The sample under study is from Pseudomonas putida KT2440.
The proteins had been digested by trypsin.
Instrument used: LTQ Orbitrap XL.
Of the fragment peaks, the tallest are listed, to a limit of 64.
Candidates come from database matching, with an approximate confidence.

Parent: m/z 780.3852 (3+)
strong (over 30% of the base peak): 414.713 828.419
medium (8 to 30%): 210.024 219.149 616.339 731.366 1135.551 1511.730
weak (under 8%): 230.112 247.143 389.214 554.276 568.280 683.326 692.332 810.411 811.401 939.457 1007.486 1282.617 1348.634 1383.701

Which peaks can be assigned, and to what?
y3 +NQK = 389.214; y6 +GAV = 616.339; y7 +N[Deamidated] = 731.366; y8 +P = 828.419; y8++ = 414.713; b2 +VF = 247.143; b8 = 1007.486; b10 +GA = 1135.551; b10++ = 568.280; b11 +F = 1282.617; b12++ +T = 692.332; b13 +Q = 1511.730; y9-NH3 = 939.457; b12-H2O++ = 683.326; a2 = 219.149; int. TQ = 230.112

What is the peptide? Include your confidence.
VFSYRQPEGAFTQPN[Deamidated]GAVNQK 90%

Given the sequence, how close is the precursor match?
The deviation from the calculated m/z of 780.3853 is -0.2 ppm.

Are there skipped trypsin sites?
1 left uncut: after R5.

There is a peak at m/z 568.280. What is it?
The ion observed at m/z 568.280 is b10++. It represents the first 10 residues (VFSYRQPEGA), charge 2+.

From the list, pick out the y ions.
y3, y6, y7 and y8.